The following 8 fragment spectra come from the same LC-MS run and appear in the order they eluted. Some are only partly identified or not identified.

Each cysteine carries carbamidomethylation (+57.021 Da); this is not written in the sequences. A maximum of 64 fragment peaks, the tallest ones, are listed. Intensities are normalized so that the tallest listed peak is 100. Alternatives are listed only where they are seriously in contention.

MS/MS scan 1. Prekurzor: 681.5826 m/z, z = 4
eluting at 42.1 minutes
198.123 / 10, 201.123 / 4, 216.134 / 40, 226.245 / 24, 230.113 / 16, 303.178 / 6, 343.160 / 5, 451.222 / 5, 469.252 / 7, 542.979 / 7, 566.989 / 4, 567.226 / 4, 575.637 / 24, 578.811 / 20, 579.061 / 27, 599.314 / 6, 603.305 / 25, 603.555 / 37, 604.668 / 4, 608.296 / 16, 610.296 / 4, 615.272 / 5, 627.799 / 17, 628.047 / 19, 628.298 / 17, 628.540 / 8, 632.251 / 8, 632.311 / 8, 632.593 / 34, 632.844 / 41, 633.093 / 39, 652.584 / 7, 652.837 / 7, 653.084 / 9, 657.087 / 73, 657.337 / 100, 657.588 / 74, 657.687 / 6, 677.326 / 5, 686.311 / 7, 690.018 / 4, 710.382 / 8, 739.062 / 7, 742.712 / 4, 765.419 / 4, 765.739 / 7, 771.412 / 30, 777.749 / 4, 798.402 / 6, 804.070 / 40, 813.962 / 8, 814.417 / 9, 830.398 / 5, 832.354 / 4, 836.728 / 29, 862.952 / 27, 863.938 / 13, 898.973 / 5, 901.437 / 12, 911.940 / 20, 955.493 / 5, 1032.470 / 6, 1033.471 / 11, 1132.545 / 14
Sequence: SKPSSASANAPPTLRPAS(ph)TRVPS(ph)QR, 40%; SKPSSASANAPPT(ph)LRPASTRVPS(ph)QR, 30%; SKPSSASANAPPTLRPAST(ph)RVPS(ph)QR, 15%
Peak labels under the best match:
mz,ion
198.123,b2-H2O
216.134,b2
230.113,internal-ASA
303.178,y2
343.160,internal-PSSA
451.222,b10^2
469.252,y4-H3PO4
567.226,y4
608.296,y15^3
627.799,y23^4
628.047,y23^4 isotope
628.298,b7-NH3
657.087,precursor-H3PO4^4
657.337,precursor-H3PO4^4 isotope
657.588,precursor-H3PO4^4 2nd isotope
677.326,precursor-NH3^4
814.417,y14-H3PO4^2
830.398,b9
836.728,y23^3
862.952,y15-H3PO4^2
901.437,b10
911.940,y15^2
955.493,y17-H3PO4^2

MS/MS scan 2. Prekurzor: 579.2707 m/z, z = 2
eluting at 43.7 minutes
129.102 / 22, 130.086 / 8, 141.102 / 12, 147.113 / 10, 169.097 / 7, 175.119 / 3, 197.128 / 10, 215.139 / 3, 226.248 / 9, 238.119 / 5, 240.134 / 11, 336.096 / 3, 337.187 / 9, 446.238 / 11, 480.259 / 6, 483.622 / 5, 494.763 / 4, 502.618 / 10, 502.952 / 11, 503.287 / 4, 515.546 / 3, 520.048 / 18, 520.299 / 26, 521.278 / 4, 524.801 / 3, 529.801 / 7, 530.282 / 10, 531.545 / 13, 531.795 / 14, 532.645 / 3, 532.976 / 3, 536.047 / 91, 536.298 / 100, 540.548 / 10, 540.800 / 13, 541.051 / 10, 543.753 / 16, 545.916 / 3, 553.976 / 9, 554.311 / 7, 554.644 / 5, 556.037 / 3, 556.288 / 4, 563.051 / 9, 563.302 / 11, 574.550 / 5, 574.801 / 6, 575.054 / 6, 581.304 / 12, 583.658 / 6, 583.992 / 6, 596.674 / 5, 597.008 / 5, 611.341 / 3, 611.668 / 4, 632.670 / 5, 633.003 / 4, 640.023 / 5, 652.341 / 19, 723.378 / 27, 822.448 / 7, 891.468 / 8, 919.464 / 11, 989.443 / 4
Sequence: APS(ph)VAATAAYR, 99%
Molecular formula: C47H77N14O18P
Intensity explained: 23%
Peak labels:
mz,ion
141.102,a2
169.097,b2
175.119,y1
238.119,b3-H3PO4
336.096,b3
337.187,b4-H3PO4
446.238,y9-H3PO4^2
480.259,y4
494.763,y10-H3PO4^2
530.282,precursor-H3PO4^2
543.753,y10^2
581.304,y5
652.341,y6
723.378,y7
822.448,y8
891.468,y9-H3PO4
989.443,y9

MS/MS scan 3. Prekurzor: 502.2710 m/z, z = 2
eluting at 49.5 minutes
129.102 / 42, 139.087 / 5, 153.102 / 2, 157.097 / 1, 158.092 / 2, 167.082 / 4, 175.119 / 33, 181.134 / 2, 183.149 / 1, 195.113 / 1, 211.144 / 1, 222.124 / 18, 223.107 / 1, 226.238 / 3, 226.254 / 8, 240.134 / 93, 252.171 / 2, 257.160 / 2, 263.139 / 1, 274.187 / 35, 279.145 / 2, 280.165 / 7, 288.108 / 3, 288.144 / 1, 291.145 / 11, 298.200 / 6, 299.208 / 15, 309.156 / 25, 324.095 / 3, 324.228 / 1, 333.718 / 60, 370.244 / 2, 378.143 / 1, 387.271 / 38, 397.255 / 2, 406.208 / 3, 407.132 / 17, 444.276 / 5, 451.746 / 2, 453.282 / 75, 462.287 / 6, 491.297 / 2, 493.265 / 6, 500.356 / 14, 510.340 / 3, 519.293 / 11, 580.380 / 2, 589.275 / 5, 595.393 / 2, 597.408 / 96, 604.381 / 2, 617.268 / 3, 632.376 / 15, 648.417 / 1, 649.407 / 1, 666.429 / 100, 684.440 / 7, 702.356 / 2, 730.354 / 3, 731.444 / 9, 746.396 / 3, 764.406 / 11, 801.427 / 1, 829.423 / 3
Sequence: (pyro)-QKS(ph)PLLVR, 99%
Molecular formula: C42H75N12O14P
Intensity explained: 84%
Peak labels:
mz,ion
158.092,y1-NH3
175.119,y1
183.149,internal-PL-CO
211.144,internal-PL
222.124,b2-H2O
223.107,b2-NH3
240.134,b2
257.160,y2-NH3
274.187,y2
299.208,y5^2
309.156,b3-H3PO4
324.228,internal-PLL
333.718,y6-H3PO4^2
370.244,y3-NH3
378.143,internal-S(ph)PL
387.271,y3
406.208,b4-H3PO4
407.132,b3
453.282,precursor-H3PO4^2
493.265,precursor-H2O^2
500.356,y4
519.293,b5-H3PO4
580.380,y5-NH3
589.275,a5
597.408,y5
617.268,b5
632.376,b6-H3PO4
666.429,y6-H3PO4
702.356,a6
730.354,b6
731.444,b7-H3PO4
746.396,y6-H2O
764.406,y6
801.427,a7
829.423,b7

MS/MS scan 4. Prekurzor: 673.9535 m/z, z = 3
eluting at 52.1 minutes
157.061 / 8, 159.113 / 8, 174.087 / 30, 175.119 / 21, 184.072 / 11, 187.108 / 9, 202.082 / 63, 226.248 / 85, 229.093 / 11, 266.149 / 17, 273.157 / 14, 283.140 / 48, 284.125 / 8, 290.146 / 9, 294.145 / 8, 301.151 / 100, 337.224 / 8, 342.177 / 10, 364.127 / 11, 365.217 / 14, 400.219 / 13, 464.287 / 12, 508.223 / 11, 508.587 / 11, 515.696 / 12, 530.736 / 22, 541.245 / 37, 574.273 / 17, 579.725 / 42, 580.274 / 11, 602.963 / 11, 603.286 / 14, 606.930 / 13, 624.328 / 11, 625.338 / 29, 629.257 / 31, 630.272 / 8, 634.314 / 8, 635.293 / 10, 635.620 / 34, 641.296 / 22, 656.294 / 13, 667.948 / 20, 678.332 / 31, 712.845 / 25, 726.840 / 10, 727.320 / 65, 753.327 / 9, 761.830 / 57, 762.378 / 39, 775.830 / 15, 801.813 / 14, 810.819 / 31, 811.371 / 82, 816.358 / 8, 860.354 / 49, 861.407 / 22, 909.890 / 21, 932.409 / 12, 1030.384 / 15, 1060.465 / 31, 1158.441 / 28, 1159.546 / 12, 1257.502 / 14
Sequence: NSVVS(ph)PVVGAGGDS(ph)SKEDR, 90%; NSVVS(ph)PVVGAGGDSS(ph)KEDR, 10%
Molecular formula: C75H128N24O37P2
Intensity explained: 65%
Peak labels under the best match:
mz,ion
159.113,internal-SV-CO
174.087,a2
175.119,y1
184.072,b2-H2O
187.108,internal-SV
202.082,b2
273.157,a3
283.140,b3-H2O
284.125,b3-NH3
290.146,y2
301.151,b3
364.127,internal-VS(ph)P
400.219,b4
515.696,y9^2
530.736,y11-H3PO4^2
579.725,y11^2
580.274,y12-H3PO4^2
606.930,y17^3
629.257,y12^2
634.314,y5
641.296,precursor-H3PO4^3
667.948,precursor-H2O^3
678.332,y14-H3PO4^2
727.320,y14^2
761.830,y15-H3PO4^2
801.813,y15-H2O^2
810.819,y15^2
811.371,y16-H3PO4^2
860.354,y16^2
909.890,y17^2
932.409,y9-H3PO4
1030.384,y9
1060.465,y11-H3PO4
1158.441,y11
1257.502,y12

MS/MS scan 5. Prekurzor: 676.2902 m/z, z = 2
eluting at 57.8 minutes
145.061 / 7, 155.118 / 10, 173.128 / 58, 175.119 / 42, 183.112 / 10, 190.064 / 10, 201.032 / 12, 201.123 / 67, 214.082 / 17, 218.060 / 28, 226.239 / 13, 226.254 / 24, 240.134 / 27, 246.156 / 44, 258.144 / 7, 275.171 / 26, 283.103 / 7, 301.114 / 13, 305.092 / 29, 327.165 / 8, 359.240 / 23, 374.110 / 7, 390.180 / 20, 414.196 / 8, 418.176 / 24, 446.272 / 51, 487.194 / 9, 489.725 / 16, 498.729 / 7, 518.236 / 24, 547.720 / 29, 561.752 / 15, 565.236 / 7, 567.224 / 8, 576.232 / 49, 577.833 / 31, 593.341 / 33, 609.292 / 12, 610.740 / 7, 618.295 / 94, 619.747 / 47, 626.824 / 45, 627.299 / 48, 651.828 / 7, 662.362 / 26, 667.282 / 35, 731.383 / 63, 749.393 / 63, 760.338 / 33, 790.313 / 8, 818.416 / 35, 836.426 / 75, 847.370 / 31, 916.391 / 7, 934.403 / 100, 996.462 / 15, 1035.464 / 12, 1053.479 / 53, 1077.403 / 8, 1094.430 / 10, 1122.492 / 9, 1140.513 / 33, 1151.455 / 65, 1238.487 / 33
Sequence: LSGCSSS(ph)FSLAR, 99%
Molecular formula: C52H87N16O22PS
Intensity explained: 71%
Peak labels:
mz,ion
145.061,internal-SG
173.128,a2
175.119,y1
183.112,b2-H2O
190.064,internal-GC-CO
201.123,b2
218.060,internal-GC
240.134,b3-H2O
246.156,y2
258.144,b3
305.092,internal-SGC
359.240,y3
390.180,a4
418.176,b4
446.272,y4
487.194,b5-H2O
498.729,y9-H3PO4^2
547.720,y9^2
567.224,y10-H2O^2
576.232,y10^2
593.341,y5
610.740,y11-H2O^2
619.747,y11^2
627.299,precursor-H3PO4^2
662.362,y6-H3PO4
667.282,precursor-H2O^2
749.393,y7-H3PO4
760.338,y6
836.426,y8-H3PO4
847.370,y7
916.391,y8-H2O
934.403,y8
996.462,y9-H3PO4
1053.479,y10-H3PO4
1077.403,y9-NH3
1094.430,y9
1140.513,y11-H3PO4
1151.455,y10
1238.487,y11

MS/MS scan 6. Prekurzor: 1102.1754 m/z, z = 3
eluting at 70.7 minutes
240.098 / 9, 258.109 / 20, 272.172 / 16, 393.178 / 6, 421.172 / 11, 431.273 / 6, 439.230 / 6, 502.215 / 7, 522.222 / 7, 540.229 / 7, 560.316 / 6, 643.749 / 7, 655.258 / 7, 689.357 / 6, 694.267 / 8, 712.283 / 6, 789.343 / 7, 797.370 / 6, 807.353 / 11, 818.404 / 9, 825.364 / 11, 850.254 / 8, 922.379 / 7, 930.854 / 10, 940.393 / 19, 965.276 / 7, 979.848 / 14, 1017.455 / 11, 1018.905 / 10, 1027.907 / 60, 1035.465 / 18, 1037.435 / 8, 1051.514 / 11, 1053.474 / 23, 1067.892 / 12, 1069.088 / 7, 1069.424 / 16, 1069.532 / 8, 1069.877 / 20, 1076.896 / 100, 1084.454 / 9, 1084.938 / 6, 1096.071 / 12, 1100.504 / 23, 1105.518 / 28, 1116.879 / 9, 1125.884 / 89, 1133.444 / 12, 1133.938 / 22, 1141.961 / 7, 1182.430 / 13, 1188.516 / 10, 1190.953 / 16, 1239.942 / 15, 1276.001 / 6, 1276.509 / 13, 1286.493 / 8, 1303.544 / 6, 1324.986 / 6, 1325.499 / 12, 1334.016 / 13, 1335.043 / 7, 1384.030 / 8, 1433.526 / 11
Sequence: IPNNPDLEPDPHPDPDSKPTLSTDSVSS(ph)PR, 20%; IPNNPDLEPDPHPDPDS(ph)KPTLSTDSVSSPR, 10%; IPNNPDLEPDPHPDPDSKPTLS(ph)TDSVSSPR, 10%; IPNNPDLEPDPHPDPDSKPTLSTDS(ph)VSSPR, 5%
Peak labels under the best match:
mz,ion
272.172,y2
439.230,b4
1051.514,y20-H3PO4^2
1069.532,precursor-H3PO4^3
1100.504,y20^2
1105.518,b10

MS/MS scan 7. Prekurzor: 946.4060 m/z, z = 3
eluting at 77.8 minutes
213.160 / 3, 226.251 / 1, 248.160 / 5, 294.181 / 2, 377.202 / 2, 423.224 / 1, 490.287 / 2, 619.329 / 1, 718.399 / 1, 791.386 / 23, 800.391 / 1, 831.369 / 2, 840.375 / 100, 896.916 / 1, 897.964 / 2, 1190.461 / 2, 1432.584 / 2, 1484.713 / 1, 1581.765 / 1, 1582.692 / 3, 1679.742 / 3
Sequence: NYESGKEESQSM(ox)ISEAYVS(ph)VANYR, 25%; NYESGKEESQSM(ox)IS(ph)EAYVSVANYR, 10%; NYESGKEESQS(ph)M(ox)ISEAYVSVANYR, 5%; NYESGKEES(ph)QSM(ox)ISEAYVSVANYR, 5%
Peak labels under the best match: nothing assigned

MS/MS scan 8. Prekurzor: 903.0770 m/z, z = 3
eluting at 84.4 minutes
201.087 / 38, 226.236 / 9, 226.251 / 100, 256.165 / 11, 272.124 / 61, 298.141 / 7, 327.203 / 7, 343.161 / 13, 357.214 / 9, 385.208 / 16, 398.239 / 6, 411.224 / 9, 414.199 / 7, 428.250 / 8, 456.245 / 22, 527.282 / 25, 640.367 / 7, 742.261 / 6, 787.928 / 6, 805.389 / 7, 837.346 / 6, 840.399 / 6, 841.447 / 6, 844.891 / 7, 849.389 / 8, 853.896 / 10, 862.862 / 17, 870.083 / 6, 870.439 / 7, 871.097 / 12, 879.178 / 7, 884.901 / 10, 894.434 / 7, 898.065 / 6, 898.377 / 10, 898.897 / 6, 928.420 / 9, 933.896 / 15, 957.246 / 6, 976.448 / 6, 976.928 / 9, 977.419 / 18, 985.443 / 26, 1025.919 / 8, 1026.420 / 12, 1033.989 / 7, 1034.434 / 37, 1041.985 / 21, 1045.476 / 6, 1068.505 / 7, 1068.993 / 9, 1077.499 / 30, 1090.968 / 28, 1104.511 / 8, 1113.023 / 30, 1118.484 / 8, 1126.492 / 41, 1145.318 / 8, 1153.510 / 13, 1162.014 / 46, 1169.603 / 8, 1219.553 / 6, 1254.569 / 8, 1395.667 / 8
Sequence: AEALAALNSAFNSSSNRPAYS(ph)SQDR, 35%; AEALAALNSAFNSSSNRPAYSS(ph)QDR, 25%; AEALAALNSAFNSS(ph)SNRPAYSSQDR, 10%; AEALAALNSAFNSSS(ph)NRPAYSSQDR, 10%
Peak labels under the best match:
mz,ion
201.087,b2
256.165,internal-ALA
272.124,b3
327.203,internal-ALAA
357.214,a4
385.208,b4
428.250,a5
456.245,b5
527.282,b6
640.367,b7
841.447,b9
849.389,y15-H3PO4^2
884.901,y16-H3PO4^2
898.377,y15^2
928.420,y17-H3PO4^2
933.896,y16^2
977.419,y17^2
985.443,y18-H3PO4^2
1025.919,y18-NH3^2
1026.420,y18-NH3^2 isotope
1034.434,y18^2
1041.985,y19-H3PO4^2
1077.499,y20-H3PO4^2
1090.968,y19^2
1113.023,y21-H3PO4^2
1126.492,y20^2
1153.510,y21-NH3^2
1162.014,y21^2

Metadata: Source species: Arabidopsis thaliana. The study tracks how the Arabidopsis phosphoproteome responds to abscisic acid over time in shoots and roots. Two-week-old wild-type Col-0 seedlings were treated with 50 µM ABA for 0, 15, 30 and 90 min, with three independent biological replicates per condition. Protease for the digest: trypsin. The instrument was Q Exactive, and the fragmentation method was HCD.